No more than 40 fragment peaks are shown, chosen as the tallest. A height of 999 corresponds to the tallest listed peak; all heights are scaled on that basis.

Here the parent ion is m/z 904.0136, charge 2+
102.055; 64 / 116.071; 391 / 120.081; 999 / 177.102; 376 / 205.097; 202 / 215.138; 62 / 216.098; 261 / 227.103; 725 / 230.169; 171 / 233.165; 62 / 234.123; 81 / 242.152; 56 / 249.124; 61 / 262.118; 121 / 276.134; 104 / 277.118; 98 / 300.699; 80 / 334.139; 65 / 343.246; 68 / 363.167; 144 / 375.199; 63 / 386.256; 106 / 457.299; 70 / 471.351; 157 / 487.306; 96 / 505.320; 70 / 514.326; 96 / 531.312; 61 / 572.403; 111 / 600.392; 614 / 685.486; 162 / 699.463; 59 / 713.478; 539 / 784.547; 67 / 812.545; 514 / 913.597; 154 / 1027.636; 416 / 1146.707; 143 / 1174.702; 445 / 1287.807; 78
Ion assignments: y1 +P at 116.07; b2 +LK[TMT6plex] at 471.35; b3 +E at 600.39; b4 +I at 713.48; b5 +V at 812.55; b6 +T at 913.60; b7 +N at 1027.64; b7^2 at 514.33; b8 +F at 1174.70; b9 +L at 1287.81; y2-18 at 227.10; b7-18^2 at 505.32; a3 at 572.40; a4 at 685.49; a5 at 784.55; a8 at 1146.71; int GF-28 at 177.10; int GF at 205.10; int TN at 216.10; int NF-28 at 234.12; int LAG at 242.15; int FE-28 at 249.12; int NF at 262.12; int AGF at 276.13; int FE at 277.12; int GFE at 334.14; int TNF at 363.17; int K[TMT6plex]E at 487.31; int K[TMT6plex]EIV at 699.46; imm. E at 102.06; imm. F at 120.08; intact tag at 230.17
Best hit: LK[TMT6plex]EIVTNFLAGFEP
Reliability: firm, 99%
Next best: n/a
Molecular formula: C83[13C]4H136N17[15N]O23; Theoretical neutral mass: 1806.0130 Da; Precursor mass error: -0.2 ppm; Bond coverage: 9 of 13; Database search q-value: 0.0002; Protein: ATP synthase F(1) complex subunit alpha, mitochondrial (Atp5f1a, Q03265); Residues: 540-553; Species: Mus musculus; Residues whose order the peaks leave open: L1-K2, A10-E13

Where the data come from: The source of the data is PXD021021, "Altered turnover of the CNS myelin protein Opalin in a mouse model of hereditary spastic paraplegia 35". The sample was sourced from Mus musculus. Experimental condition: material: brain myelin; mixed conditions: wild type and FA2H knockout at 6, 13 and 17 months. Digestion of the proteins employed trypsin. Measurements were performed with LTQ Orbitrap Velos as the instrument. Peaks come from MaxQuant's processed lists, in which most multiply charged fragments are given as 1+.